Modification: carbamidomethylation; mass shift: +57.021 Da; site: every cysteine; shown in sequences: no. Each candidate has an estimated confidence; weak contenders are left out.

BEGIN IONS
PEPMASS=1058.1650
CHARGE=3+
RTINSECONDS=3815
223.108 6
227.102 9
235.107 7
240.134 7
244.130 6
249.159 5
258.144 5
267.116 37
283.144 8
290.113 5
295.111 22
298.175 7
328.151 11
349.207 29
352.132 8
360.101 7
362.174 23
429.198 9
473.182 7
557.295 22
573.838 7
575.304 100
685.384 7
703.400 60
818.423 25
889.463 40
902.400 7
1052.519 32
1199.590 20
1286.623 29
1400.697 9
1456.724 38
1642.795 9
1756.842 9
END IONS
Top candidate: TLM(ox)FGSYLDDEKNWGLSFYADKPETTK
ID confidence: probable, 90%
Calculated mass: 3171.4747 Da; Error: -0.5 ppm; Bonds covered: 12 of 26; Organism: Homo sapiens; Neutral mass: 3171.473 Da; Residues whose order the peaks leave open: T1-M3, F4-K12, G15-L16, P23-E24, T25-K27
Explained peaks: y3 349.207 | y5 575.304 | y6 703.400 | y7 818.423 | y8 889.463 | y9 1052.519 | y10 1199.590 | y11 1286.623 | y13 1456.724 | y14 1642.795 | y15 1756.842 | b3 362.174 | y5-H2O 557.295 | y6-H2O 685.384 | b3-CH4SO 298.175 | internal PE 227.102 | internal SF 235.107 | internal EK-H2O 240.134 | internal DK 244.130 | internal EK 258.144 | internal M(ox)F-CO 267.116 | internal M(ox)F 295.111 | internal PET 328.151 | internal M(ox)FG 352.132 | internal DDE 360.101 | internal PETT 429.198

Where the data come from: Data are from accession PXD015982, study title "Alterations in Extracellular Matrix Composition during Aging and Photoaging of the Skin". Material from Homo sapiens was analysed. Experimental condition: material: skin, hip; extract: cellular fraction (NaCl/CHAPS). Proteolytic enzyme: trypsin. The experiment used LTQ Orbitrap Velos as its mass spectrometer.